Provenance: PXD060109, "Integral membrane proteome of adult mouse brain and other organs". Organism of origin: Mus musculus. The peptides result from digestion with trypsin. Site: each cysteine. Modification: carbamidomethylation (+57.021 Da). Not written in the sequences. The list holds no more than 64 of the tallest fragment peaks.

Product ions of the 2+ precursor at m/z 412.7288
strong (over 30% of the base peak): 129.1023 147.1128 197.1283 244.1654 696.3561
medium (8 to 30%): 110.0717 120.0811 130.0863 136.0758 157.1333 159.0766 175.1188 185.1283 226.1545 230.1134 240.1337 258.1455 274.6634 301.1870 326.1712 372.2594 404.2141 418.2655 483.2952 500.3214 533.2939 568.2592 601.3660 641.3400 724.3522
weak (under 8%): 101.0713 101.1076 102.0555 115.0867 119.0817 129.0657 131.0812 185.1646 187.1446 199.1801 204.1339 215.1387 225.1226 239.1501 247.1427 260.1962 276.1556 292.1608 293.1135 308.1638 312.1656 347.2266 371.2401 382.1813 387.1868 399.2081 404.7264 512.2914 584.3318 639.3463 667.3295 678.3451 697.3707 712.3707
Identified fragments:
* 147.1128 = y1 +K
* 260.1962 = y2 +L
* 347.2266 = y3 +S
* 418.2655 = y4 +A
* 533.2939 = y5 +D
* 696.3561 = y6 +Y
* 678.3451 = b6
* 129.1023 = y1-H2O
* 130.0863 = y1-NH3
* 258.1455 = y5-H2O^2
* 101.1076 = a1
* 404.2141 = p-NH3^2
* 387.1868 = int DASL
* 136.0758 = imm. Y
Candidate: KYDASLK
Assignment confidence: near certain, 99%
Mods: none
Elemental formula: C37H61N9O12
Intensity explained: 37%
Bonds covered: 6 of 6
Observed mass: 823.443 Da
Stretches of unproven order: none